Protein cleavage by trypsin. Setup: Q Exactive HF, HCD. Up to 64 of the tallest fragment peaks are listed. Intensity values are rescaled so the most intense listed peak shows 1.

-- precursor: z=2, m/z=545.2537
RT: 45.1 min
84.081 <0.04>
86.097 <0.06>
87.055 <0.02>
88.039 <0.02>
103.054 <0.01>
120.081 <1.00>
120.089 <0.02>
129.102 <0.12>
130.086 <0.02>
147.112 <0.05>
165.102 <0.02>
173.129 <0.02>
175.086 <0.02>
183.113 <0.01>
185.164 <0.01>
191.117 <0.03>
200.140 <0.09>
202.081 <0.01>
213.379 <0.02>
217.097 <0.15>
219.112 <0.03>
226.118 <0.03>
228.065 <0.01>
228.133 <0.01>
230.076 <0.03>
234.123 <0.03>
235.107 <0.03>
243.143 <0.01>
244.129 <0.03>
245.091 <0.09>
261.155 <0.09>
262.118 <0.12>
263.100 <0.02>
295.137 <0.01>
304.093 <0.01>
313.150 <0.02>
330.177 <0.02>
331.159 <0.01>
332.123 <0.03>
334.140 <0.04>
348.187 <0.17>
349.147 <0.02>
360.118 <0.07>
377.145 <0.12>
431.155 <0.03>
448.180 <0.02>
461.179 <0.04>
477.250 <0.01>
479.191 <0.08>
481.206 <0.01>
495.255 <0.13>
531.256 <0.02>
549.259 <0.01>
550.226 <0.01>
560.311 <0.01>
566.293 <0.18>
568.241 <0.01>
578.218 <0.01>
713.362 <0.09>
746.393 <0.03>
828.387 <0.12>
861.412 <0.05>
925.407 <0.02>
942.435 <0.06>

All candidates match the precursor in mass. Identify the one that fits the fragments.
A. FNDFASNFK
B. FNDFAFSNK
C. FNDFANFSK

FNDFAFSNK, option B. Tally of matched b and y ions: 8 for A, 10 for B and 8 for C.

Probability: 99%
Assignments: immonium K-NH3 = 84.08 | immonium N = 87.06 | immonium D = 88.04 | immonium F = 120.08 | y1-H2O = 129.10 | y1-NH3 = 130.09 | y1 = 147.11 | internal FA-CO = 191.12 | internal SN = 202.08 | internal FS-H2O = 217.10 | internal FA = 219.11 | internal ND = 230.08 | a2 = 234.12 | internal FS = 235.11 | y2-H2O = 243.14 | y2-NH3 = 244.13 | b2-NH3 = 245.09 | y2 = 261.16 | b2 = 262.12 | internal DF = 263.10 | y3-H2O = 330.18 | y3-NH3 = 331.16 | internal DFA = 334.14 | y3 = 348.19 | a3 = 349.15 | b3-NH3 = 360.12 | b3 = 377.15 | internal NDFA = 448.18 | y4-H2O = 477.25 | internal DFAF = 481.21 | y4 = 495.26 | y5 = 566.29 | b5-NH3 = 578.22 | y6 = 713.36 | y7 = 828.39 | y8-NH3 = 925.41 | y8 = 942.44